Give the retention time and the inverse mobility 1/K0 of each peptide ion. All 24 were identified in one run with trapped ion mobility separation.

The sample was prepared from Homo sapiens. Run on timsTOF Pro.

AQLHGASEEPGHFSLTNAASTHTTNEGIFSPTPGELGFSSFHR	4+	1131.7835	68.4	1.171
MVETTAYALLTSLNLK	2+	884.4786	94.9	1.122
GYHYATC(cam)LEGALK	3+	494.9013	45.4	0.768
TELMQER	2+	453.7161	22.5	0.806
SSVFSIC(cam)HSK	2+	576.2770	29.5	0.907
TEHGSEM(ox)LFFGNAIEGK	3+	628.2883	55.5	0.841
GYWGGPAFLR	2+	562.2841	64.9	0.904
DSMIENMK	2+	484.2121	34.6	0.827
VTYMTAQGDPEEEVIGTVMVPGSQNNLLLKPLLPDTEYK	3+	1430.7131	101.3	1.253
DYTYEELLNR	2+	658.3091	61.6	0.960
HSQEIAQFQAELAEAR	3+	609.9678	54.1	0.903
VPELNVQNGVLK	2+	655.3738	54.5	0.964
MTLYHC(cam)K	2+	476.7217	18.7	0.823
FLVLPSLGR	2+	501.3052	72.9	0.840
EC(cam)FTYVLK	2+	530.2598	50.6	0.876
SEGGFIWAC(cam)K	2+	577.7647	52.1	0.878
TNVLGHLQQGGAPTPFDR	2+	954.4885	54.2	1.157
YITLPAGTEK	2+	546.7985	41.4	0.860
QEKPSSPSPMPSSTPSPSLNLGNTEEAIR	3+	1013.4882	60.0	1.084
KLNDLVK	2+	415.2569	20.9	0.785
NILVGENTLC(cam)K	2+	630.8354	46.5	0.942
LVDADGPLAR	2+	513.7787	37.8	0.837
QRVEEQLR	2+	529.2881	15.3	0.866
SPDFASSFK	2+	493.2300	42.1	0.807